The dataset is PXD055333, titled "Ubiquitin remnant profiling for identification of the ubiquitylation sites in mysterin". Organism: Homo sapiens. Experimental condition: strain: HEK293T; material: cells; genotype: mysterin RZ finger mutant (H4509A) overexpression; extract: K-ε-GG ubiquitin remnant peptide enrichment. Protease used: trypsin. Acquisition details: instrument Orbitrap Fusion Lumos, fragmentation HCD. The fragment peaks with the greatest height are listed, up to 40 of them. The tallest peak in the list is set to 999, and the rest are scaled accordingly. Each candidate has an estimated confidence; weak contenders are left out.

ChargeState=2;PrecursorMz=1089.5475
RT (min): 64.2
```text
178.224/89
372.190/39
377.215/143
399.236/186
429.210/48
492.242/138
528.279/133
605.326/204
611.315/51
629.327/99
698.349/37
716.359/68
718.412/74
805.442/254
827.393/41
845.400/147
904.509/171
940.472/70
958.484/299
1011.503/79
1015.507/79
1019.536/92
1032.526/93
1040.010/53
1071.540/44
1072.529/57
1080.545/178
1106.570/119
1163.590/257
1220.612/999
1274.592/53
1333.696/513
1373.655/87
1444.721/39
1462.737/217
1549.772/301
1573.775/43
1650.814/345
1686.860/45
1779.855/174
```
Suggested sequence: VGK(+114.04)ETSELGGSDVSILDTTR, 99%
PTMs: a diglycine remnant of ubiquitin on K3 | Bond coverage: 17 of 19 | Source protein: E3 ubiquitin-protein ligase RNF213 (RNF213, Q63HN8) | Protein's organism: Homo sapiens | Observed mass: 2177.080 Da | Residues the ladder does not order: T18-R20
Assignments: y3 at 377.215 | y4 at 492.242 | y5 at 605.326 | y6 at 718.412 | y7 at 805.442 | y8 at 904.509 | y9 at 1019.536 | y10 at 1106.570 | y11 at 1163.590 | y12 at 1220.612 | y13 at 1333.696 | y14 at 1462.737 | y15 at 1549.772 | y16 at 1650.814 | y17 at 1779.855 | y18(2+) at 1011.503 | y19(2+) at 1040.010 | b3 at 399.236 | b4 at 528.279 | b5 at 629.327 | b6 at 716.359 | b7 at 845.400 | b8 at 958.484 | b9 at 1015.507 | b10 at 1072.529 | b12 at 1274.592 | b13 at 1373.655 | b15 at 1573.775 | b16 at 1686.860 | y14-H2O at 1444.721 | b5-H2O at 611.315 | b6-H2O at 698.349 | b7-H2O at 827.393 | b8-H2O at 940.472 | parent-H2O(2+) at 1080.545 | K(+114.04)E internal at 372.190 | GK(+114.04)E internal at 429.210